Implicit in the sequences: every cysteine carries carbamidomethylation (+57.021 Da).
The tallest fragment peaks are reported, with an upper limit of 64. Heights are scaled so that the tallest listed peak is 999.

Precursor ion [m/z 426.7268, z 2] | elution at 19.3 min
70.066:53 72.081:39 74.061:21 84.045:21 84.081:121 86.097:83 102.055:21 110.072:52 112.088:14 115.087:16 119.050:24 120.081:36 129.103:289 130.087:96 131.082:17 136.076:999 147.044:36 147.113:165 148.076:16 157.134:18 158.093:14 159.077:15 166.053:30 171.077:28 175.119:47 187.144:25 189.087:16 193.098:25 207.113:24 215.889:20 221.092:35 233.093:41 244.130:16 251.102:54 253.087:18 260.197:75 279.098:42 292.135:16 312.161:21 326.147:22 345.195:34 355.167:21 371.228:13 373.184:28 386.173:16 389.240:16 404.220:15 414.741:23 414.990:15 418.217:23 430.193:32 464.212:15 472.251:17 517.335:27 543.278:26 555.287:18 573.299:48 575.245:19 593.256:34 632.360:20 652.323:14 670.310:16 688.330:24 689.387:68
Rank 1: YGDKELK
Match confidence: near certain, 99%
Molecular formula: C38H61N9O13
Calculated mass: 851.4389 Da
Error: +0.2 ppm
Intensity explained: 69%
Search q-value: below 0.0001
Source protein: Plant heme peroxidase family profile domain-containing protein (Esi_0064_0006, D8LR83)
Protein's organism: Ectocarpus siliculosus
Observed mass: 851.439 Da
Assignments: 147.11 -> y(1); 260.20 -> y(2); 389.24 -> y(3); 517.34 -> y(4); 632.36 -> y(5); 689.39 -> y(6); 345.20 -> y(6)^2; 221.09 -> b(2); 464.21 -> b(4); 593.26 -> b(5); 129.10 -> y(1)-H2O; 130.09 -> y(1)-NH3; 371.23 -> y(3)-H2O; 575.25 -> b(5)-H2O; 688.33 -> b(6)-H2O; 193.10 -> a(2); 418.22 -> precursor-NH3^2; 244.13 -> int(DK); 430.19 -> int(GDKE); 84.05 -> imm. E-H2O; 84.08 -> imm. K-NH3; 86.10 -> imm. L/I; 102.06 -> imm. E; 136.08 -> imm. Y

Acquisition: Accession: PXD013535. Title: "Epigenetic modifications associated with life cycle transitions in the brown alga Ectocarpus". Sample origin: Ectocarpus siliculosus. The sample: strain: Ec32; material: histones from isolated nuclei; extract: acid-extracted histones, SDS-PAGE gel band, protease digest. The proteins were cleaved with trypsin. Instrument: Q Exactive HF-X; fragmentation: HCD.